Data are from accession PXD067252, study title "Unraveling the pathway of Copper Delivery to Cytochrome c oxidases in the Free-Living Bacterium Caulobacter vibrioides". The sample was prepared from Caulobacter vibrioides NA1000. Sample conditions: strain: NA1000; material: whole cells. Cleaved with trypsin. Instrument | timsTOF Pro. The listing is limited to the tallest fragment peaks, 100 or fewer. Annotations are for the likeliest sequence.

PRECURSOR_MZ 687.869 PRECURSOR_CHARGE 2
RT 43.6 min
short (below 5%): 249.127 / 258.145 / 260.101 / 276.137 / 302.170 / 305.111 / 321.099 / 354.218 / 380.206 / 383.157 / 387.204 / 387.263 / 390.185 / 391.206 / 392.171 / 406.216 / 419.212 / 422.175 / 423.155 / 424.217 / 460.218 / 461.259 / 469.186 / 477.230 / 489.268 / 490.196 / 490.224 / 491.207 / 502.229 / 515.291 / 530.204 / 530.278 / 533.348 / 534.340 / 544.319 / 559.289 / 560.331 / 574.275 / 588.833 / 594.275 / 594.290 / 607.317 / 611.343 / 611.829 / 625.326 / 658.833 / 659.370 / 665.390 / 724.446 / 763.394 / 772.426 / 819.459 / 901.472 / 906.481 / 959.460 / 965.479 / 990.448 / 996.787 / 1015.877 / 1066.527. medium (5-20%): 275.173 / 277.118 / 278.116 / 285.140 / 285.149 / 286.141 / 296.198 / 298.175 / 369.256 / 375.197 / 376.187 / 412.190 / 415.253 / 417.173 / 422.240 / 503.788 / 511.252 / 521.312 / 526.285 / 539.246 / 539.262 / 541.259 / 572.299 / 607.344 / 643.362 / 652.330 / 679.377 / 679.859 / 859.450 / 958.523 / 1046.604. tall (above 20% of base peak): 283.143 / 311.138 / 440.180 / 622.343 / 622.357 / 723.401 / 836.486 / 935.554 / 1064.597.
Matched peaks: 275.173 y(2) +QK, 422.240 y(3) +F, 521.312 y(4) +V, 622.357 y(5) +T, 723.401 y(6) +T, 836.486 y(7) +L, 935.554 y(8) +V, 1064.597 y(9) +E, 311.138 b(2) +YF, 440.180 b(3) +E, 539.246 b(4) +V, 652.330 b(5) +L, 258.145 y(2)-NH3, 819.459 y(7)-NH3, 422.175 b(3)-H2O, 283.143 a(2), 412.190 a(3), 511.252 a(4), 277.118 int. FE, 302.170 int. TTV, 376.187 int. FEV, 415.253 int. VLTT, 489.268 int. FEVL
ID: YFEVLTTVFQK
Reliability: 0.99
Elemental formula: C67H99N13O18; Theoretical neutral mass: 1373.7231 Da; Matched intensity: 64%; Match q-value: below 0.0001; From protein: Thiol:disulfide interchange protein dsbA (CCNA_00378, A0A0H3C4F0); Protein's organism: Caulobacter vibrioides; Precursor neutral mass: 1373.723 Da